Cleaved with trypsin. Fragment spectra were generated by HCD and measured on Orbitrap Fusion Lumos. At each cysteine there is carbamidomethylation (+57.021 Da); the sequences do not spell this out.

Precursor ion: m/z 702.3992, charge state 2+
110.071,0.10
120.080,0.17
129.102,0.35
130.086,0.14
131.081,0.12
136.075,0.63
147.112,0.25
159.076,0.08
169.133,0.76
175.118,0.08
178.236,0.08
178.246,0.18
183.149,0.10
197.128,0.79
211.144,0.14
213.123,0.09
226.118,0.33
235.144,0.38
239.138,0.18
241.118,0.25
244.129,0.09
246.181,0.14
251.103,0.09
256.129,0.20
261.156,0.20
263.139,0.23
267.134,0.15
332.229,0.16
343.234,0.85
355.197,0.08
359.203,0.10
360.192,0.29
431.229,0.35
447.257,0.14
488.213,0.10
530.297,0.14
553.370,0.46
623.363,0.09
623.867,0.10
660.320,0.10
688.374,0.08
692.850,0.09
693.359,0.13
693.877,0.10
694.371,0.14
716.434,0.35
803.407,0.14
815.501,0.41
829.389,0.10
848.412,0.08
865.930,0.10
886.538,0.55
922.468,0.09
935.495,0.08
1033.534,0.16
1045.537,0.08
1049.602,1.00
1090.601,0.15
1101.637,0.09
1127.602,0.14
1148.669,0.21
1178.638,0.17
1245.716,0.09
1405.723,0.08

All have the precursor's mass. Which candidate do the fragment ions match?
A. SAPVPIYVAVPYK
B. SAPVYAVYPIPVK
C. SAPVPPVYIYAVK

B

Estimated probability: 0.99
Peak identities:
129.102 y(1)-H2O
130.086 y(1)-NH3
131.081 a(2)
136.075 Y immonium
147.112 y(1)
159.076 b(2)
169.133 int(PV-CO)
183.149 int(PI-CO)
197.128 int(PV)
211.144 int(PI)
235.144 int(VY-CO)
246.181 y(2)
256.129 b(3)
263.139 int(VY)
343.234 y(3)
355.197 b(4)
360.192 int(PVY)
431.229 int(APVY)
530.297 int(PVYAV)
553.370 y(5)
623.363 y(11) 2+
623.867 y(11) 2+ isotope
693.359 int(PVYAVY)
716.434 y(6)
815.501 y(7)
886.538 y(8)
1049.602 y(9)
1148.669 y(10)
1245.716 y(11)